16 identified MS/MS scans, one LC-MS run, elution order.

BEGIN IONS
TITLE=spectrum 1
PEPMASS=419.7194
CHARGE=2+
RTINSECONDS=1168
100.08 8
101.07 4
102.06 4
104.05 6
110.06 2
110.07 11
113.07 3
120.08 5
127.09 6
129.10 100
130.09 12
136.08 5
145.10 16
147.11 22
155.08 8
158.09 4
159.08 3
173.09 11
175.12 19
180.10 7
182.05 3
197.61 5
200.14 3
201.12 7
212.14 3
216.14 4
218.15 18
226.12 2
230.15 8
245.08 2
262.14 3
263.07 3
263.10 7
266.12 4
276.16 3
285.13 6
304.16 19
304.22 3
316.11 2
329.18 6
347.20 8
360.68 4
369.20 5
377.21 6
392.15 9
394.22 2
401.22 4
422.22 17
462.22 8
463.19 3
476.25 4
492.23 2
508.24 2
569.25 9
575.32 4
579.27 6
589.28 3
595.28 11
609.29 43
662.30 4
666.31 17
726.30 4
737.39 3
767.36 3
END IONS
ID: TKFDEAK
P(correct): 99%
Could also be: nothing close
Modified residues: none | Molecular formula: C37H59N9O13 | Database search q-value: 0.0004
Interpreted peaks: [(129.10, "y1-H2O"), (609.29, "y5"), (147.11, "y1"), (218.15, "y2"), (130.09, "y1-NH3"), (392.15, "FDE internal"), (462.22, "y4"), (230.15, "b2"), (347.20, "y3"), (201.12, "y2-NH3"), (329.18, "y3-H2O"), (369.20, "y6++"), (120.08, "imm. F"), (102.06, "imm. E"), (360.68, "y6-NH3++"), (737.39, "y6"), (212.14, "b2-H2O"), (200.14, "y2-H2O"), (463.19, "FDEA internal"), (316.11, "DEA internal")]

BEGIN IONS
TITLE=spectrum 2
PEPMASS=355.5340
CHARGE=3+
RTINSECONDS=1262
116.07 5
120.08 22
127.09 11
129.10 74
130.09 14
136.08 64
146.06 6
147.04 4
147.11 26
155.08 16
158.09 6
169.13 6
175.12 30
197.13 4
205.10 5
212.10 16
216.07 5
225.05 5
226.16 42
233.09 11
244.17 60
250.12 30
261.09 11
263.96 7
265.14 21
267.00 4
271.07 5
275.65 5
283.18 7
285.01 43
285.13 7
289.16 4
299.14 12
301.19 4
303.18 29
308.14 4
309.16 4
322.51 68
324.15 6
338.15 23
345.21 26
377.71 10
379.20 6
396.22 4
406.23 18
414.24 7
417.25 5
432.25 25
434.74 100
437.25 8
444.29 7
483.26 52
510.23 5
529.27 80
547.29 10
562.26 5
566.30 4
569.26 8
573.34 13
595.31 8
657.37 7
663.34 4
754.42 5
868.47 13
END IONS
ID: VPGGPKPEQR
P(correct): 99%
Could also be: nothing close
Modified residues: none | Molecular formula: C46H77N15O14 | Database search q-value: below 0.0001
Interpreted peaks: [(434.74, "y8++"), (529.27, "y4"), (322.51, "y9+++"), (483.26, "y9++"), (226.16, "a3"), (175.12, "y1"), (303.18, "y2"), (265.14, "y4++"), (406.23, "y7++"), (212.10, "PGG internal"), (868.47, "y8"), (377.71, "y6++"), (437.25, "PGGPK internal"), (657.37, "y5"), (283.18, "GPK internal"), (169.13, "a2"), (158.09, "y1-NH3"), (754.42, "y6"), (197.13, "b2"), (309.16, "PGGP internal")]

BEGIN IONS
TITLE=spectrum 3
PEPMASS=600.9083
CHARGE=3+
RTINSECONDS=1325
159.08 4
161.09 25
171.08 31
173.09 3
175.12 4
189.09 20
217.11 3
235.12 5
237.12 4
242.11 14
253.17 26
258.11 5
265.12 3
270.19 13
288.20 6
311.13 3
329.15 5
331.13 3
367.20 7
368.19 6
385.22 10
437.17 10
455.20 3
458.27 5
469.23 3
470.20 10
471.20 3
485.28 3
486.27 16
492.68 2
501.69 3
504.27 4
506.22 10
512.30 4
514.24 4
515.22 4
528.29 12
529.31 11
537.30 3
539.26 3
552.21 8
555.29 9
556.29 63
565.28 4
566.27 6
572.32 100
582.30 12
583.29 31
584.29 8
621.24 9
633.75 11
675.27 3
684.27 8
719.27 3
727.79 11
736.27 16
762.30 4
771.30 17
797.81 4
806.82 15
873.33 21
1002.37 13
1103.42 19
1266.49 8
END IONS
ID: STASSTYTEHDDNC[Carbamidomethyl]GR
P(correct): 99%
Could also be: nothing close
Modified residues: carbamidomethylation on C14 | Molecular formula: C69H105N23O32S | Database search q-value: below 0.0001
Interpreted peaks: [(171.08, "b2-H2O"), (161.09, "a2"), (873.33, "y7"), (189.09, "b2"), (1103.42, "y9"), (771.30, "y13++"), (736.27, "y6"), (806.82, "y14++"), (242.11, "b3-H2O"), (1002.37, "y8"), (727.79, "y12++"), (633.75, "y10++"), (437.17, "y7++"), (506.22, "y4"), (621.24, "y5"), (684.27, "y11++"), (552.21, "y9++"), (1266.49, "y10"), (329.15, "b4-H2O"), (175.12, "y1"), (797.81, "y14-H2O++"), (762.30, "y13-H2O++"), (237.12, "TY-CO internal"), (159.08, "AS internal"), (173.09, "TA internal"), (265.12, "TY internal"), (719.27, "y12-NH3++"), (675.27, "y11-H2O++"), (501.69, "y8++"), (492.68, "y8-H2O++")]

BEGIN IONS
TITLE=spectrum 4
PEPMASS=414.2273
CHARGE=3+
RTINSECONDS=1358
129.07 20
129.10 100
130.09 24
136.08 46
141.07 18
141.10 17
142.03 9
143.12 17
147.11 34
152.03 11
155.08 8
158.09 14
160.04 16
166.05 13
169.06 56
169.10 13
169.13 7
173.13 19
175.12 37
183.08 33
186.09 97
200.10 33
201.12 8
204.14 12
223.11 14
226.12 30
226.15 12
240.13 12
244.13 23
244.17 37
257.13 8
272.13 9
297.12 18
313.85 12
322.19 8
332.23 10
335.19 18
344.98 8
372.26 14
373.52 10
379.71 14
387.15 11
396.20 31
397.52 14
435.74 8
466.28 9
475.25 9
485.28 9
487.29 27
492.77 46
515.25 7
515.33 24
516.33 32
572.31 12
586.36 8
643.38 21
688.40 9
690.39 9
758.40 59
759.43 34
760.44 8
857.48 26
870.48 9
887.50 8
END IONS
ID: AQGQVNGVDKPK
P(correct): 99%
Could also be: nothing close
Modified residues: none | Molecular formula: C52H89N17O18 | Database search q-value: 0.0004
Interpreted peaks: [(129.10, "y1-H2O"), (492.77, "y9++"), (244.17, "y2"), (147.11, "y1"), (200.10, "b2"), (183.08, "b2-NH3"), (487.29, "y4"), (130.09, "y1-NH3"), (643.38, "y6"), (372.26, "y3"), (226.15, "y2-H2O"), (257.13, "b3"), (586.36, "y5"), (322.19, "y6++")]

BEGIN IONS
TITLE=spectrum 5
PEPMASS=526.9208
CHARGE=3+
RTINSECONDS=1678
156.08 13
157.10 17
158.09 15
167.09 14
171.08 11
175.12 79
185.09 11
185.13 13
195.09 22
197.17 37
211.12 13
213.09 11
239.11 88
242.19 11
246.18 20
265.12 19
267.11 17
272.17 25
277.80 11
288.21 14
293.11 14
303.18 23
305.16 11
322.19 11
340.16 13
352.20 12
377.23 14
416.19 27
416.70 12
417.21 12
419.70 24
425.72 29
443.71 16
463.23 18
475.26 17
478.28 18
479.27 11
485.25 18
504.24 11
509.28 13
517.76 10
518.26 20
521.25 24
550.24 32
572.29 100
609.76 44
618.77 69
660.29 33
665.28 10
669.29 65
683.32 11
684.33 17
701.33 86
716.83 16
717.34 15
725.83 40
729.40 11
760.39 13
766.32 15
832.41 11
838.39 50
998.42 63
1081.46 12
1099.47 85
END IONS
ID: KLTHTC[Carbamidomethyl]HESYFR
P(correct): 99%
Could also be: nothing close
Modified residues: carbamidomethylation on C6 | Molecular formula: C69H103N21O20S | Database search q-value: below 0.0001
Interpreted peaks: [(572.29, "y4"), (239.11, "TH internal"), (701.33, "y5"), (1099.47, "y8"), (175.12, "y1"), (618.77, "y9++"), (669.29, "y10++"), (998.42, "y7"), (838.39, "y6"), (609.76, "y9-H2O++"), (725.83, "y11++"), (660.29, "y10-H2O++"), (550.24, "y8++"), (521.25, "parent-NH3+++"), (419.70, "y6++"), (485.25, "y3"), (267.11, "HE internal"), (716.83, "y11-H2O++"), (158.09, "y1-NH3"), (211.12, "TH-CO internal"), (340.16, "THT internal"), (1081.46, "y8-H2O"), (352.20, "LTH internal"), (242.19, "b2"), (683.32, "y5-H2O"), (322.19, "y2"), (504.24, "b8++"), (305.16, "y2-NH3")]

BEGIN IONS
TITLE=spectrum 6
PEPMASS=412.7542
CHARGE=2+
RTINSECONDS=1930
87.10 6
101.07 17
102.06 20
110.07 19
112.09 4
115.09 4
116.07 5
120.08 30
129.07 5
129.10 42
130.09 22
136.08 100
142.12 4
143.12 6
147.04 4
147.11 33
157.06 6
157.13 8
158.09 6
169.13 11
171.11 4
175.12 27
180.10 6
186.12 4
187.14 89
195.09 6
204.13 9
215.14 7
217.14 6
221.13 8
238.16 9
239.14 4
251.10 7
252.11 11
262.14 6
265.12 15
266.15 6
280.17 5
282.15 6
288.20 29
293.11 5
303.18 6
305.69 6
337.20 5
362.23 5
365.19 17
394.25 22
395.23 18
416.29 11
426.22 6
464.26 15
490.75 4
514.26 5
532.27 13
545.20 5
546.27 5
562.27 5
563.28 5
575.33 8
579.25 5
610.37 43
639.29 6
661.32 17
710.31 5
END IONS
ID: TIGHGLVK
P(correct): 95%
Could also be: nothing close
Modified residues: none | Molecular formula: C37H65N11O10 | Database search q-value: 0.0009
Interpreted peaks: [(187.14, "a2"), (610.37, "y6"), (129.10, "y1-H2O"), (147.11, "y1"), (130.09, "y1-NH3"), (110.07, "imm. H"), (365.19, "IGHG internal"), (416.29, "y4"), (252.11, "GHG internal"), (215.14, "b2"), (305.69, "y6++"), (362.23, "y7++")]

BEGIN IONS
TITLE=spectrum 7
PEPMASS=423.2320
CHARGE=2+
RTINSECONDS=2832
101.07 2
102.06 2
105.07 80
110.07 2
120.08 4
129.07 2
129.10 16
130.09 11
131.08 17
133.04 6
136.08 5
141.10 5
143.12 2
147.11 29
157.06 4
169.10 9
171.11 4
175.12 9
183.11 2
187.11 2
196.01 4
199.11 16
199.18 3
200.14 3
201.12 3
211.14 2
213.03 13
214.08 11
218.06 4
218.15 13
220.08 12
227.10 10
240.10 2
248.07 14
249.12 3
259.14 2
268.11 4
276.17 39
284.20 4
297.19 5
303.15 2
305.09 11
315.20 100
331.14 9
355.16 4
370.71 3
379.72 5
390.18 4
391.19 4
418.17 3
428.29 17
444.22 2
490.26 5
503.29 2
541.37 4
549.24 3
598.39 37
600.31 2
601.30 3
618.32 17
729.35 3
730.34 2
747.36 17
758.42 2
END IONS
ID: SC[Carbamidomethyl]GLLPAK
P(correct): 99%
Could also be: nothing close
Modified residues: carbamidomethylation on C2 | Molecular formula: C36H64N10O11S | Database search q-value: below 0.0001
Interpreted peaks: [(315.20, "y3"), (598.39, "y6"), (147.11, "y1"), (428.29, "y4"), (129.10, "y1-H2O"), (248.07, "b2"), (218.15, "y2"), (220.08, "a2"), (305.09, "b3"), (130.09, "y1-NH3"), (169.10, "PA internal"), (331.14, "C[Carbamidomethyl]GL internal"), (133.04, "imm. C(cam)"), (297.19, "y3-H2O"), (379.72, "y7++"), (141.10, "PA-CO internal"), (218.06, "C[Carbamidomethyl]G internal"), (390.18, "a4"), (541.37, "y5"), (171.11, "GL internal"), (284.20, "GLL internal"), (200.14, "y2-H2O"), (201.12, "y2-NH3"), (418.17, "b4"), (143.12, "GL-CO internal"), (758.42, "y7"), (211.14, "LP internal")]

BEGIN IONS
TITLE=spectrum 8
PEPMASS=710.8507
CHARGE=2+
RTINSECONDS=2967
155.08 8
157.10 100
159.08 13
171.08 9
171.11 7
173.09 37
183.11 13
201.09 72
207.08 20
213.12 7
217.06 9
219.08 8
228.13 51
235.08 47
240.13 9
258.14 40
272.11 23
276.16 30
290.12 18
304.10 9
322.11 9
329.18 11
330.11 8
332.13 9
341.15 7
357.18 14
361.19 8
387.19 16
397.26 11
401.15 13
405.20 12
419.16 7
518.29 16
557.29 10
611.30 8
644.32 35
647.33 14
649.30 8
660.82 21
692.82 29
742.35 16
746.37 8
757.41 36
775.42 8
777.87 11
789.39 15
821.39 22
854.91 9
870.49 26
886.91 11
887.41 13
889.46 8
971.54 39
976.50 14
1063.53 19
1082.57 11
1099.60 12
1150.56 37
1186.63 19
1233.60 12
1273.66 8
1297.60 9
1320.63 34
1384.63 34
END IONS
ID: M[Oxidation]SSQTLLSC[Carbamidomethyl]HLK
P(correct): 99%
Could also be: nothing close
Modified residues: oxidation on M1 and carbamidomethylation on C9 | Molecular formula: C58H101N17O20S2 | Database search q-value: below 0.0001
Interpreted peaks: [(235.08, "b2"), (971.54, "y8"), (757.41, "y6"), (644.32, "y5"), (870.49, "y7"), (207.08, "a2"), (1186.63, "y10"), (1099.60, "y9"), (397.26, "y3"), (1082.57, "y9-NH3"), (557.29, "y4"), (217.06, "b2-H2O"), (322.11, "b3"), (171.08, "b2-CH4SO"), (304.10, "b3-H2O"), (1273.66, "y11")]

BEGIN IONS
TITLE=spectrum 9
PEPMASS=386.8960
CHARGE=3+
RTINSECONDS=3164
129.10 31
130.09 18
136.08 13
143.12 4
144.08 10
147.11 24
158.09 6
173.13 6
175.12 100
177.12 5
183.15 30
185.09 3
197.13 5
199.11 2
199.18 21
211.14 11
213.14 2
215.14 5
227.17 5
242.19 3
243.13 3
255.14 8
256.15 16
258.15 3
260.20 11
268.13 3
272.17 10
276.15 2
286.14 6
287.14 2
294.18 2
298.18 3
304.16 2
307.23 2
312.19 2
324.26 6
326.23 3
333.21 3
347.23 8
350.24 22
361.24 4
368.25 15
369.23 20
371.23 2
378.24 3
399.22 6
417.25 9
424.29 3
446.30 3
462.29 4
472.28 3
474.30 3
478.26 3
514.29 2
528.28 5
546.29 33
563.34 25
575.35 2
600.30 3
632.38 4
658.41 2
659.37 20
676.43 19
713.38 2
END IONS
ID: IKLENDVSLK
P(correct): 90%
Could also be: nothing close
Modified residues: none | Molecular formula: C51H91N13O17 | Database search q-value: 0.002
Interpreted peaks: [(129.10, "y1-H2O"), (147.11, "y1"), (130.09, "y1-NH3"), (260.20, "y2"), (347.23, "y3"), (215.14, "y4-NH3++"), (446.30, "y4"), (242.19, "b2"), (713.38, "b6"), (514.29, "y9-H2O++")]

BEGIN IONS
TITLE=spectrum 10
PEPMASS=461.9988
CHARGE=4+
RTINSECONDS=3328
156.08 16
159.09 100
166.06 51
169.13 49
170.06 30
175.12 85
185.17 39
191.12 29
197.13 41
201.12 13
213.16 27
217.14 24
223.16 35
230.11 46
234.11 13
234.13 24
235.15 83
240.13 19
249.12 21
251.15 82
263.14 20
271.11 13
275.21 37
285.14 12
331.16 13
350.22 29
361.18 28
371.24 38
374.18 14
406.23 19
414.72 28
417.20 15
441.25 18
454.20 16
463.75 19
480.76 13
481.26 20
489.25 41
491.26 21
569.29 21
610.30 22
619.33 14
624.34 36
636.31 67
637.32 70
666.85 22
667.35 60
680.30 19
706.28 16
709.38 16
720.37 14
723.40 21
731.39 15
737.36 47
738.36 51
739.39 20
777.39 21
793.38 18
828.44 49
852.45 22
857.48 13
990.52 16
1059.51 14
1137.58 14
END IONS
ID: YVLHPVFHEVYGEKK
P(correct): 90%
Could also be: nothing close
Modified residues: none | Molecular formula: C89H129N21O22 | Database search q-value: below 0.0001
Interpreted peaks: [(235.15, "a2"), (275.21, "y2"), (624.34, "y5"), (852.45, "y7"), (666.85, "y11++"), (723.40, "y6"), (263.14, "b2")]

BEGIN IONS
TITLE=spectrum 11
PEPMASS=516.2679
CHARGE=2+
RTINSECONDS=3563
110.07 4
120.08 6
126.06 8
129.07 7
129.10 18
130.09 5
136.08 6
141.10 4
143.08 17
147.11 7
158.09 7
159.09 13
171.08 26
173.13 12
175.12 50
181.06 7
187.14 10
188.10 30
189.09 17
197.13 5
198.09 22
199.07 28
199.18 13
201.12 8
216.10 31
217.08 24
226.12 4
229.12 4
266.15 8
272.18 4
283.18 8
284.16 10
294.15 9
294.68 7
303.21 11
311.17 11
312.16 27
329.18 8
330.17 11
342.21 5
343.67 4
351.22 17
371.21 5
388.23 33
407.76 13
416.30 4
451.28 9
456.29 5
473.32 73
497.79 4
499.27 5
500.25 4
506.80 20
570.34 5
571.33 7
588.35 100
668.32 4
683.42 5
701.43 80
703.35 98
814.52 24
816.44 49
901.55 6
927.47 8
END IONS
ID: NTLWEGGVR
P(correct): 95%
Could also be: nothing close
Modified residues: none | Molecular formula: C45H70N14O14 | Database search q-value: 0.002
Interpreted peaks: [(703.35, "y6"), (175.12, "y1"), (816.44, "y7"), (388.23, "y4"), (216.10, "b2"), (188.10, "a2"), (199.07, "b2-NH3"), (312.16, "b3-NH3"), (198.09, "b2-H2O"), (159.09, "imm. W"), (311.17, "b3-H2O"), (329.18, "b3"), (158.09, "y1-NH3"), (371.21, "y4-NH3"), (499.27, "y5-H2O"), (343.67, "y6-NH3++")]
Probable co-eluting peptide: ESLLDGIKR/2 at m/z 515.80, with b2 217.08, y2 303.21, b3 330.17, y4 473.32, y5 588.35, y6 701.43, y7 814.52, y8 901.55

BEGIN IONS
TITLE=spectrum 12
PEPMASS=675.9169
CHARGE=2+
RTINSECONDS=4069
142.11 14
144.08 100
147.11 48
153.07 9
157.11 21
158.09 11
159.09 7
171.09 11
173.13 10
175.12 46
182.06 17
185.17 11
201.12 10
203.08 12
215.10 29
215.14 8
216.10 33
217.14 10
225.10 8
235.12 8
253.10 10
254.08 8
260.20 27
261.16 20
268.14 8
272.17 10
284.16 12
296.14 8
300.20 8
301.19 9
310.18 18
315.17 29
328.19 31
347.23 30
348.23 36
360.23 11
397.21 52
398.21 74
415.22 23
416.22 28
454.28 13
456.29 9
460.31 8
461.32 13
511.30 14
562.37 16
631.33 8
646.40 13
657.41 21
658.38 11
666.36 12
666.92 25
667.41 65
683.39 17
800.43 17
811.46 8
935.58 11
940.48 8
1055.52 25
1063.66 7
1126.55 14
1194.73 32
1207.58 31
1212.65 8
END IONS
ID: RPVVILGAEQLR
P(correct): 90%
Could also be: nothing close
Modified residues: none | Molecular formula: C60H107N19O16 | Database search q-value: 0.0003
Interpreted peaks: [(667.41, "parent-NH3++"), (175.12, "y1"), (1194.73, "y11"), (666.92, "parent-H2O++"), (157.11, "y1-H2O"), (935.58, "b9"), (158.09, "y1-NH3")]

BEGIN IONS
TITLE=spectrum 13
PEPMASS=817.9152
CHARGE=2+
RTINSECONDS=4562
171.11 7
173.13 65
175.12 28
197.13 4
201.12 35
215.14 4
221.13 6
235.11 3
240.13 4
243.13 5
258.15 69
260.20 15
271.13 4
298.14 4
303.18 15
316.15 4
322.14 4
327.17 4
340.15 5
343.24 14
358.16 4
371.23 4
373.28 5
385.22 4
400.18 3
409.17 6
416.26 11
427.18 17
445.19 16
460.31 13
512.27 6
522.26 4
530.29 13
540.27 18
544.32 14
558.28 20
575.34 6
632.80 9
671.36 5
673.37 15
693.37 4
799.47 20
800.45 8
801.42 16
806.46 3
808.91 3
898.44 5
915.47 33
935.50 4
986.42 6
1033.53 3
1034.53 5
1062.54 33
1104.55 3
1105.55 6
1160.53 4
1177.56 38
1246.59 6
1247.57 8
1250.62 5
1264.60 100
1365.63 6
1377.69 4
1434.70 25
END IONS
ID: SIGISNFNQEQIQR isolated at M+1
P(correct): 90%
Could also be: nothing close
Modified residues: none | Molecular formula: C69H112N22O24
Interpreted peaks: [(258.15, "b3"), (173.13, "a2"), (201.12, "b2"), (915.47, "y7"), (1062.54, "y8"), (175.12, "y1"), (801.42, "y6"), (673.37, "y5"), (303.18, "y2"), (544.32, "y4"), (343.24, "a4"), (416.26, "y3"), (171.11, "IG internal"), (1246.59, "y10-NH3"), (898.44, "y7-NH3"), (240.13, "b3-H2O"), (371.23, "b4"), (808.91, "parent-NH3++")]

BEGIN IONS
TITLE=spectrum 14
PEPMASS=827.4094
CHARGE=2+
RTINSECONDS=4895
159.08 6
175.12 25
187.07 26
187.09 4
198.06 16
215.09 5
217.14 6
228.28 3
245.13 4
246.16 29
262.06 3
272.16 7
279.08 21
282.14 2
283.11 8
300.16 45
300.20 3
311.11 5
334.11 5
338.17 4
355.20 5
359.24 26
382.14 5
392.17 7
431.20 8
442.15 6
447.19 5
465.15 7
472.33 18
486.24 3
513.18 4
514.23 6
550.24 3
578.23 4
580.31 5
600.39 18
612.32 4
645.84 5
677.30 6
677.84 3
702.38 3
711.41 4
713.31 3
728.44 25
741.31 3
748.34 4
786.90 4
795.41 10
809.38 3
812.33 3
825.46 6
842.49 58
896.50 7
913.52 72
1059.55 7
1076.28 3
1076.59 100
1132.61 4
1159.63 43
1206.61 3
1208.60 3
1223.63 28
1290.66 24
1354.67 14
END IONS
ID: GEIMM[Oxidation]YANQQLLAR
P(correct): 99%
Could also be: nothing close
Modified residues: oxidation on M5 | Molecular formula: C70H116N20O22S2 | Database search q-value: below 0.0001
Interpreted peaks: [(1076.59, "y9"), (913.52, "y8"), (842.49, "y7"), (300.16, "b3"), (1159.63, "y10-CH4SO"), (246.16, "y2"), (1223.63, "y10"), (187.07, "b2"), (359.24, "y3"), (728.44, "y6"), (175.12, "y1"), (1290.66, "y11-CH4SO"), (279.08, "MM[Oxidation] internal"), (472.33, "y4"), (600.39, "y5"), (1354.67, "y11"), (795.41, "parent-CH4SO++"), (431.20, "b4"), (283.11, "M[Oxidation]Y-CO internal"), (896.50, "y8-NH3"), (1059.55, "y9-NH3"), (392.17, "IMM[Oxidation] internal"), (272.16, "a3"), (442.15, "MM[Oxidation]Y internal"), (677.30, "b6-CH4SO"), (514.23, "b5-CH4SO"), (825.46, "y7-NH3"), (159.08, "a2"), (217.14, "IM-CO internal"), (311.11, "M[Oxidation]Y internal"), (382.14, "M[Oxidation]YA internal"), (580.31, "y10-CH4SO++"), (645.84, "y11-CH4SO++"), (748.34, "b7-CH4SO"), (245.13, "IM internal"), (711.41, "y6-NH3"), (612.32, "y10++"), (578.23, "b5"), (513.18, "MM[Oxidation]YA internal"), (1206.61, "y10-NH3"), (812.33, "b7"), (677.84, "y11++"), (550.24, "a5"), (282.14, "b3-H2O")]

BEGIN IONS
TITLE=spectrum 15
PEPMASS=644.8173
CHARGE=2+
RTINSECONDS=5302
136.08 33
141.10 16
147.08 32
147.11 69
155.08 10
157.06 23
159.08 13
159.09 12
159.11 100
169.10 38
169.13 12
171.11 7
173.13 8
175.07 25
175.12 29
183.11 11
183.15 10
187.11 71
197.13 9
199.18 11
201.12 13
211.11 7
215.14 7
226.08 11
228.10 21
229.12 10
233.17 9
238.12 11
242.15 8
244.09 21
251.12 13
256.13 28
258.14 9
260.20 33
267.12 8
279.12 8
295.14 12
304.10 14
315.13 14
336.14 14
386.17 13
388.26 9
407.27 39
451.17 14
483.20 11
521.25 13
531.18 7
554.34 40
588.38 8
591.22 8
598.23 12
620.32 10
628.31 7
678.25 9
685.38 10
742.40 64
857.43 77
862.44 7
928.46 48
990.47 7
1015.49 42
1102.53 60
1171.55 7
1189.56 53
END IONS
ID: VSSSADGMFFIK
P(correct): 99%
Could also be: nothing close
Modified residues: none | Molecular formula: C58H89N13O18S | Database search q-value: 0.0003
Interpreted peaks: [(159.11, "a2"), (857.43, "y7"), (187.11, "b2"), (147.11, "y1"), (742.40, "y6"), (1102.53, "y10"), (1189.56, "y11"), (928.46, "y8"), (1015.49, "y9"), (554.34, "y4"), (407.27, "y3"), (169.10, "b2-H2O"), (260.20, "y2"), (147.08, "SS-CO internal"), (256.13, "b3-H2O"), (175.07, "SS internal"), (157.06, "SS-H2O internal"), (244.09, "ADG internal"), (451.17, "DGMF internal"), (336.14, "GMF internal"), (304.10, "DGM internal"), (251.12, "MF-CO internal"), (159.08, "SA internal"), (295.14, "FF internal"), (483.20, "GMFF internal"), (685.38, "y5"), (279.12, "MF internal"), (1171.55, "y11-H2O")]

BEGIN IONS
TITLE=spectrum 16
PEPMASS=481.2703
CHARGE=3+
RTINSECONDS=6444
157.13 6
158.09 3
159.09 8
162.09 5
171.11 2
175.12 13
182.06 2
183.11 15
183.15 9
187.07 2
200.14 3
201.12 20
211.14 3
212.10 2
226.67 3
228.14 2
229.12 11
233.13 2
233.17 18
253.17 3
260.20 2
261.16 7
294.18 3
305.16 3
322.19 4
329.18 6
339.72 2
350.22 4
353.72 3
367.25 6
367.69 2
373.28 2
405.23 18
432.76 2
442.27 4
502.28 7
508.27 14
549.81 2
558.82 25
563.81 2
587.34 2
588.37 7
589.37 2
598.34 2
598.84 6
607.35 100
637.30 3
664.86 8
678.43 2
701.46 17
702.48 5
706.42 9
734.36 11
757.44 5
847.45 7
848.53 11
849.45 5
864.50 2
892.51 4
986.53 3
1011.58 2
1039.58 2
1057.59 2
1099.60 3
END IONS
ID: LDPLRLPEWFR
P(correct): 99%
Could also be: nothing close
Modified residues: none | Molecular formula: C69H104N18O16 | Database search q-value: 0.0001
Interpreted peaks: [(607.35, "y9++"), (558.82, "y8++"), (201.12, "a2"), (405.23, "y9+++"), (508.27, "y3"), (175.12, "y1"), (229.12, "b2"), (734.36, "y5"), (183.15, "PL-CO internal"), (706.42, "PLRLPE internal"), (664.86, "y10++"), (159.09, "imm. W"), (502.28, "y7++"), (847.45, "y6"), (598.84, "y9-NH3++"), (367.25, "PLR internal"), (322.19, "y2"), (211.14, "PL internal"), (986.53, "y7-NH3"), (305.16, "y2-NH3"), (158.09, "y1-NH3"), (1099.60, "y8-NH3"), (549.81, "y8-H2O++"), (598.34, "y9-H2O++"), (367.69, "y5++")]

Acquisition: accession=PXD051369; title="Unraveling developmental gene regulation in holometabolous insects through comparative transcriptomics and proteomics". The analysed material came from Bombyx mori. The sample: material: whole animal; time: pupa, day 3 post-pupation; stage: pupa. The protein sample was treated with trypsin for digestion. Instrument: Orbitrap Exploris 480; fragmentation: HCD.